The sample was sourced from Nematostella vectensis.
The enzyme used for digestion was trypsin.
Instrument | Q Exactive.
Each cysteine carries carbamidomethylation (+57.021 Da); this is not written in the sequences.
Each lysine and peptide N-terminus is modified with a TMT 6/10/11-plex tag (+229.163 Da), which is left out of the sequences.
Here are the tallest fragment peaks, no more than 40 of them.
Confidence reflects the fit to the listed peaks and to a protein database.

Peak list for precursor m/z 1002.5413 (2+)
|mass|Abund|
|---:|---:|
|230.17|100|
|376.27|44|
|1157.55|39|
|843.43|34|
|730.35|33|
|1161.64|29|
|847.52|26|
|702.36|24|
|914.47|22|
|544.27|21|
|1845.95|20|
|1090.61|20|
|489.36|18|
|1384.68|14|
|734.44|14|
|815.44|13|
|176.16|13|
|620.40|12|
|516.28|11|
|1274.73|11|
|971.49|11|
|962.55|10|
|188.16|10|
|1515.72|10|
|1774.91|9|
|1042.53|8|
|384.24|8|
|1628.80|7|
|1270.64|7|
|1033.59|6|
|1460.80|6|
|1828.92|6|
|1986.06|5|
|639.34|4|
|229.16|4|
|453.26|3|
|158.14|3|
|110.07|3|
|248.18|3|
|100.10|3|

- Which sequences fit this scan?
  PGCWIAGADINMLK
Assignment confidence: very high

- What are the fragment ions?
  intact tag at 230.17; y1 at 376.27; b9 at 1157.55; b5 at 843.43; b4 at 730.35; y9 at 1161.64; y5 at 847.52; a4 at 702.36; b6 at 914.47; b3 at 544.27; y8 at 1090.61; y2 at 489.36; b11 at 1384.68; y4 at 734.44; a5 at 815.44; y3 at 620.40; a3 at 516.28; y10 at 1274.73; b7 at 971.49; y6 at 962.55; b12 at 1515.72; b8 at 1042.53; b2 at 384.24; b13 at 1628.80; b10 at 1270.64; y7 at 1033.59; y11 at 1460.80

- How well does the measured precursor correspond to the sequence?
  Taking 1002.5442 as the calculated m/z, the error equals -2.9 ppm.